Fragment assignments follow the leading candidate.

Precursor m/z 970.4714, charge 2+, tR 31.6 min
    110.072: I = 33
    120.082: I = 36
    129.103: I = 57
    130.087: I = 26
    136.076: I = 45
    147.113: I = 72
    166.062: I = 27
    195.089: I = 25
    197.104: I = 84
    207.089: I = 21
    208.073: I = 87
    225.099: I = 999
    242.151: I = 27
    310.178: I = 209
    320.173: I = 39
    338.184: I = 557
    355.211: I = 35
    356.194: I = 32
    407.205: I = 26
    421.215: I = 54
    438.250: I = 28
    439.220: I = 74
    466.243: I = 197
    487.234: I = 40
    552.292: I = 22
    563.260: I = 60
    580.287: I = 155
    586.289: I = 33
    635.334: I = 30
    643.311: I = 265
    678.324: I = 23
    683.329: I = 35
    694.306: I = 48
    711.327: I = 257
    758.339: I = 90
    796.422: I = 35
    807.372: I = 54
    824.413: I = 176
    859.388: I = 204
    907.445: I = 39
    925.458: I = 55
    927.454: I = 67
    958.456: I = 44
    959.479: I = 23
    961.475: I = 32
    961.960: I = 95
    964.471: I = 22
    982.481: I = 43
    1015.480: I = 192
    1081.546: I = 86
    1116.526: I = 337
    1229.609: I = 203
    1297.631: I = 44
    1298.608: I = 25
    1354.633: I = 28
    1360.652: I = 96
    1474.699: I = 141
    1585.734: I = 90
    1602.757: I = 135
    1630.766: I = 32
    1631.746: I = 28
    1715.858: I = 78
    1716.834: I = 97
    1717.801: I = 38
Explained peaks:
147.113 y_1 +K
310.178 y_2 +Y
439.220 y_3 +E
586.289 y_4 +F
643.311 y_5 +G
758.339 y_6 +D
859.388 y_7 +T
958.456 y_8 +V
1015.480 y_9 +G
1116.526 y_10 +T
1229.609 y_11 +I
1360.652 y_12 +M
1474.699 y_13 +N
1602.757 y_14 +Q
225.099 b_2 +SH
338.184 b_3 +I
466.243 b_4 +Q
580.287 b_5 +N
711.327 b_6 +M
824.413 b_7 +I
925.458 b_8 +T
982.481 b_9 +G
1081.546 b_10 +V
1297.631 b_12 +TD
1630.766 b_15 +GFE
129.103 y_1-18
130.087 y_1-17
1585.734 y_14-17
207.089 b_2-18
320.173 b_3-18
563.260 b_5-17
694.306 b_6-17
907.445 b_8-18
964.471 b_9-18
197.104 a_2
438.250 a_4
552.292 a_5
683.329 a_6
796.422 a_7
961.960 prec-17^2
242.151 IQ internal
356.194 IQN internal
487.234 IQNM internal
110.072 imm H
120.082 imm F
136.076 imm Y
Match: SHIQNMITGVTDGFEYK - confident, 99%
Formula: C85H130N22O28S | Calculated monoisotopic mass: 1938.9146 Da | Error: +7.1 ppm | From protein: Large ribosomal subunit protein uL6 (rpl6, Q6LXD7) | Position in protein: 73-89 | Observed mass: 1938.928 Da

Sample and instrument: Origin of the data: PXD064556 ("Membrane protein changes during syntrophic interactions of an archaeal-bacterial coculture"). Organisms in this study: Nitratidesulfovibrio vulgaris str. Hildenborough and Methanococcus maripaludis S2. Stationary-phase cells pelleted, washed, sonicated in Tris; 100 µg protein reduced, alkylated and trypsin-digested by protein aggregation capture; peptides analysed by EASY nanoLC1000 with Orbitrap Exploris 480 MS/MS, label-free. Recorded for this sample: material: whole cells; medium: CCMA medium, anaerobic, 37 °C; time: stationary phase. The proteins underwent trypsin digestion. Acquisition: HCD on Orbitrap Exploris 480.